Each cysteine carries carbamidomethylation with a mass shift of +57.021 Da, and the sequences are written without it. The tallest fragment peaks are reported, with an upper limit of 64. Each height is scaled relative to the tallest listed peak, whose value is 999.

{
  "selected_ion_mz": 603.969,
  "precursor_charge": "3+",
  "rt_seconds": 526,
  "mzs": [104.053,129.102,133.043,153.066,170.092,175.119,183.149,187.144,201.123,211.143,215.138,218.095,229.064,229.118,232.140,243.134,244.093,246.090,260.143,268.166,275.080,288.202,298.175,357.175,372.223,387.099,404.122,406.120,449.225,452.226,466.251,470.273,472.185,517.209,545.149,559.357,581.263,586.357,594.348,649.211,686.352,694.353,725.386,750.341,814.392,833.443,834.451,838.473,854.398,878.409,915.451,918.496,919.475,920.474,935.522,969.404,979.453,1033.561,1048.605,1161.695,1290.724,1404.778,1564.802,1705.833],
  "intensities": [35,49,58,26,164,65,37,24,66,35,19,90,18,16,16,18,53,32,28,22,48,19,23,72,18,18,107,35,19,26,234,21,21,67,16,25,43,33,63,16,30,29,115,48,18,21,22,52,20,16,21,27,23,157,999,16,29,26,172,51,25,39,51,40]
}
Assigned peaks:
  104.053 Imm-M
  133.043 Imm-C(cam)
  175.119 y1
  183.149 int(LP-CO)
  211.143 int(LP)
  215.138 int(EL-CO)
  218.095 a2
  229.064 b2-NH3
  232.140 y2
  243.134 int(EL)
  244.093 int(NE)
  246.090 b2
  260.143 int(MK)
  275.080 int(CN)
  357.175 int(NEL)
  404.122 int(CNE)
  406.120 b3
  449.225 y4-NH3
  466.251 y4
  517.209 int(CNEL)
  594.348 y5
  649.211 b5
  725.386 y6
  838.473 y7
  918.496 y8-NH3
  935.522 y8
  1048.605 y9
  1161.695 y10
  1290.724 y11
  1404.778 y12
  1564.802 y13
Rank 1: NMCNELLPIMKPHGR, firm
PTMs: only the fixed ones
Formula: C76H128N24O21S3
Backbone bonds with an ion: 12 of 14
Precursor neutral mass: 1808.885 Da
Residues whose order the peaks leave open: N1-M2, P12-H13

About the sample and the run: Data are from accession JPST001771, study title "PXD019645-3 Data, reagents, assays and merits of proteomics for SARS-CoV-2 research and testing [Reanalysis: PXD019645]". Recorded for this sample: material: cells. Digestion was done with trypsin. MS used: Orbitrap Fusion Lumos.